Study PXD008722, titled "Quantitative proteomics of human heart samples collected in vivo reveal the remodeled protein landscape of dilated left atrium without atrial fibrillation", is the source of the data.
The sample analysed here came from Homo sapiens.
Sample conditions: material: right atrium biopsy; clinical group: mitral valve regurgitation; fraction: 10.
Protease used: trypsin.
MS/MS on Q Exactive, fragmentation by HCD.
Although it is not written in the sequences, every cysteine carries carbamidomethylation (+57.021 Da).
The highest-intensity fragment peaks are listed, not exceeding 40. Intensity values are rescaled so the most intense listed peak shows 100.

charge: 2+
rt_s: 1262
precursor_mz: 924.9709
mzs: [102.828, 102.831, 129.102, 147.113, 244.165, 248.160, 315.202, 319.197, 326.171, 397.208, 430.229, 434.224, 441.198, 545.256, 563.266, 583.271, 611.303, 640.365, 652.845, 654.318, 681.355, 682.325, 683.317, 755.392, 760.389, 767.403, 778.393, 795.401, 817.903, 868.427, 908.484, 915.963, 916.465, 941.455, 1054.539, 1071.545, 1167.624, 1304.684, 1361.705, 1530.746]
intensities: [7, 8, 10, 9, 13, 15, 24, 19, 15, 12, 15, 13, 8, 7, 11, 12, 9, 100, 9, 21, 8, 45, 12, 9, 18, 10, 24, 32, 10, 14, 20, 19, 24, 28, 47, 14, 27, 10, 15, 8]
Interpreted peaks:
* 147.113 = y_1 +K
* 248.160 = y_2 +T
* 319.197 = y_3 +A
* 434.224 = y_4 +D
* 563.266 = y_5 +E
* 778.393 = y_7 +SK
* 941.455 = y_8 +Y
* 1054.539 = y_9 +L
* 1167.624 = y_10 +I
* 1304.684 = y_11 +H
* 652.845 = y_11(2+)
* 1361.705 = y_12 +G
* 681.355 = y_12(2+)
* 760.389 = y_14(2+) +SA
* 817.903 = y_15(2+) +D
* 868.427 = y_16(2+) +T
* 545.256 = b_6
* 795.401 = b_8 +HI
* 908.484 = b_9 +L
* 1071.545 = b_10 +Y
* 1530.746 = b_14
* 129.102 = y_1-18
* 767.403 = a_8
* 915.963 = parent-18(2+)
* 916.465 = parent-18(2+) isotope
Possible peptides:
* ITDSAGHILYSKEDATK, 99%
PTMs: none
Error: +0.4 ppm
Matched intensity: 58%
Bonds covered: 14 of 16
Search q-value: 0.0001
Species: Homo sapiens
Observed mass: 1847.927 Da